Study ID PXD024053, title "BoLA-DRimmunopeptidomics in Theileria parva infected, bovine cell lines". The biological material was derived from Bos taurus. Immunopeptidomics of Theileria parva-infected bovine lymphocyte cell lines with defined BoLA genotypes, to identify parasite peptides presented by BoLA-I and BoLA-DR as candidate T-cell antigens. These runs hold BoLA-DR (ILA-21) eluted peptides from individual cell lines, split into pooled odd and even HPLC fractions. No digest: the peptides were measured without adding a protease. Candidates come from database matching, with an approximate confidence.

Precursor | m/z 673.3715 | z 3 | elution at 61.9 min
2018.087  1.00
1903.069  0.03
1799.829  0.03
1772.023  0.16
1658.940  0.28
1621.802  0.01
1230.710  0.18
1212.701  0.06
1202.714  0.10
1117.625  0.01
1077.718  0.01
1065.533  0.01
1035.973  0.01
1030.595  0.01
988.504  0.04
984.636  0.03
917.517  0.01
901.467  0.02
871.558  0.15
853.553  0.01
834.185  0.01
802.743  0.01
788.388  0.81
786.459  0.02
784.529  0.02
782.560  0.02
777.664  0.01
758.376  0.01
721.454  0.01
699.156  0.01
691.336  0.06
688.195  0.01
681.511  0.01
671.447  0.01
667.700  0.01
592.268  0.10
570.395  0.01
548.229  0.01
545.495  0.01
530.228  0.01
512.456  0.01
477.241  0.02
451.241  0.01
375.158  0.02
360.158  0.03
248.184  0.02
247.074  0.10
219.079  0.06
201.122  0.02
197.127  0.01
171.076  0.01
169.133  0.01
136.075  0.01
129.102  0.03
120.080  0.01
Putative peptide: DMISTLKKISIPVDTSNR
Match probability: 99%
Mods: none | Calculated monoisotopic mass: 2017.0878 Da | Precursor error: +2.4 ppm | Explained intensity: 84% | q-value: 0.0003
Matched peaks:
* 477.241 = y4
* 592.268 = y5
* 691.336 = y6
* 788.388 = y7
* 901.467 = y8
* 451.241 = y8++
* 988.504 = y9
* 786.459 = y14++
* 1658.940 = y15
* 1772.023 = y16
* 1903.069 = y17
* 247.074 = b2
* 360.158 = b3
* 917.517 = b8
* 1030.595 = b9
* 1117.625 = b10
* 1230.710 = b11
* 530.228 = b5-H2O
* 1212.701 = b11-H2O
* 219.079 = a2
* 1202.714 = a11
* 2018.087 = prec
* 169.133 = PV-CO internal
* 197.127 = PV internal
* 201.122 = IS internal